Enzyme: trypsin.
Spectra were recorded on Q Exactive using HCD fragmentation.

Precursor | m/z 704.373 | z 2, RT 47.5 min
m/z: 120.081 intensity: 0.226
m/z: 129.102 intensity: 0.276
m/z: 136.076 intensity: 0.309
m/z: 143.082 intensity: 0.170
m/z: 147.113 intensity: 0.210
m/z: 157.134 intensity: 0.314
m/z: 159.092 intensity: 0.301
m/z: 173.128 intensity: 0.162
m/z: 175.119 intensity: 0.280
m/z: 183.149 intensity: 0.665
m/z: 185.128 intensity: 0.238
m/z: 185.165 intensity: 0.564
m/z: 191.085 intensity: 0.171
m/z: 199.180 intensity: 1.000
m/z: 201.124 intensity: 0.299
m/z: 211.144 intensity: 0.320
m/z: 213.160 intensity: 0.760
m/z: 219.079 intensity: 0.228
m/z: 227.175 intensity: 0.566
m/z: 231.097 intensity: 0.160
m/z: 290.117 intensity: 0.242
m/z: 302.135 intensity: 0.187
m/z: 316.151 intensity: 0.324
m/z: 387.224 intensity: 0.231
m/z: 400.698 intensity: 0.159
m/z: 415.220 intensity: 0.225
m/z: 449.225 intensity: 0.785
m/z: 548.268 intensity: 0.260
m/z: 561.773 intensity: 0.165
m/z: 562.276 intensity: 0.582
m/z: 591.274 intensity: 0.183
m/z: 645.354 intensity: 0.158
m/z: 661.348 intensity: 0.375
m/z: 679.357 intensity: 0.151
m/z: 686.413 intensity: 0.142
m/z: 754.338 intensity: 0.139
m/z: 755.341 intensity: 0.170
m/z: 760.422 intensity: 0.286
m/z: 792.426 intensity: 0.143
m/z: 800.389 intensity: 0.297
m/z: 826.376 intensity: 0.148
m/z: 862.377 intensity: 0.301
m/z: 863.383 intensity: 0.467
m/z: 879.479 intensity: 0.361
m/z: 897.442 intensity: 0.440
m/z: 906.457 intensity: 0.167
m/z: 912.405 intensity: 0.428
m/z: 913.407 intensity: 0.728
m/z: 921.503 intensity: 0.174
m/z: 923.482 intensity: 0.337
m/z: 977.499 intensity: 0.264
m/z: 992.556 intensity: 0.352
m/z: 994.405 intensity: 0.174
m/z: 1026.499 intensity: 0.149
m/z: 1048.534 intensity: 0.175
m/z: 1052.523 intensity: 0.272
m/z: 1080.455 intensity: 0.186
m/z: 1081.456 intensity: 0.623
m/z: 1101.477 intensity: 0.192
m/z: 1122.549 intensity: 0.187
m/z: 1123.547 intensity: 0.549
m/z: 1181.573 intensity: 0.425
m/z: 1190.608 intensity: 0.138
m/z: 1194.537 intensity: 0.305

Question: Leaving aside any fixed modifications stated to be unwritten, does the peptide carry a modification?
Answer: No, nothing to report.

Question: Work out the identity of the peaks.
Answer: {"y1+ +K": 147.113, "y5+": 548.268, "y6+ +L": 661.348, "y7+ +V": 760.422, "y8+ +Y": 923.482, "y9+ +E": 1052.523, "y10+ +E": 1181.573, "b2+ +LL": 227.175, "y1-H2O+": 129.102, "y8-NH3+": 906.457, "a2+": 199.180, "imm(Y)": 136.076}

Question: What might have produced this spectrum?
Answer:
* LLEEYVLNETGK	0.99
Another precursor seems to contribute: LGLPISAYGEETR (2+), giving y1+ 175.119, y5+ 591.274, y6+ 754.338, y8+ 912.405, y10+ 1122.549